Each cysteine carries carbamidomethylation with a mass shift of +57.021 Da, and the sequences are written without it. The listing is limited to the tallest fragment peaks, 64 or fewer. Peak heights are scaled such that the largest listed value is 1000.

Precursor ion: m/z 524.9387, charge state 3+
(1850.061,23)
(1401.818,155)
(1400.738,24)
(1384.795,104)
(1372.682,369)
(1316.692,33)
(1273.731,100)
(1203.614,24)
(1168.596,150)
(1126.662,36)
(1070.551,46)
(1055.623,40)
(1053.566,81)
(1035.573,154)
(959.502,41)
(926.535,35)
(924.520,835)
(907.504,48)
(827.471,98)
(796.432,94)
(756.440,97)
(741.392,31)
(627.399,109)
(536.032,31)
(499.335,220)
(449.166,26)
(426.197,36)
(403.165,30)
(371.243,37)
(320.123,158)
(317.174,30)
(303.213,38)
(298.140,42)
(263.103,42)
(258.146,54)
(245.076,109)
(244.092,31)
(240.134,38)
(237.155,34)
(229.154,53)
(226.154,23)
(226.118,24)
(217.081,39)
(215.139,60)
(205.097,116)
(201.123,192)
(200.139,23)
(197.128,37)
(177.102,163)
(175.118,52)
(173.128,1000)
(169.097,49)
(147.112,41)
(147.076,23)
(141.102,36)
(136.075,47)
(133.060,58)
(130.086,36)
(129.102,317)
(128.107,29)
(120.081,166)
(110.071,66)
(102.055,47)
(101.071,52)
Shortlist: {"SLGFDEPAEQPVRK": "99%"}
PTMs: none
Molecular formula: C69H109N19O23
Calculated mass: 1571.7944 Da
Intensity explained: 76%
Backbone bonds with an ion: 11 of 13
Order not fixed by the main ion series: S1-L2, P11-V12
Peak assignments: 147.112 y1, 303.213 y2, 499.335 y4, 627.399 y5, 756.440 y6, 827.471 y7, 924.520 y8, 1053.566 y9, 1168.596 y10, 1372.682 y12, 201.123 b2, 258.146 b3, 129.102 y1-H2O, 130.086 y1-NH3, 907.504 y8-NH3, 240.134 b3-H2O, 173.128 a2, 141.102 int PA-CO, 169.097 int PA, 177.102 int GF-CO, 197.128 int PV, 205.097 int GF, 217.081 int DE-CO, 226.118 int QP, 245.076 int DE, 263.103 int FD, 298.140 int EPA, 320.123 int GFD, 426.197 int PAEQ, 449.166 int GFDE, 101.071 immonium Q, 102.055 immonium E, 120.081 immonium F

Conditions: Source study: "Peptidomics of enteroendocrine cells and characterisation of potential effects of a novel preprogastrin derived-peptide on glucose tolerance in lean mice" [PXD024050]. The analysed material came from Mus musculus. The experiment did not involve protease digestion of the sample. The mass spectrometer used for acquisition was Q Exactive.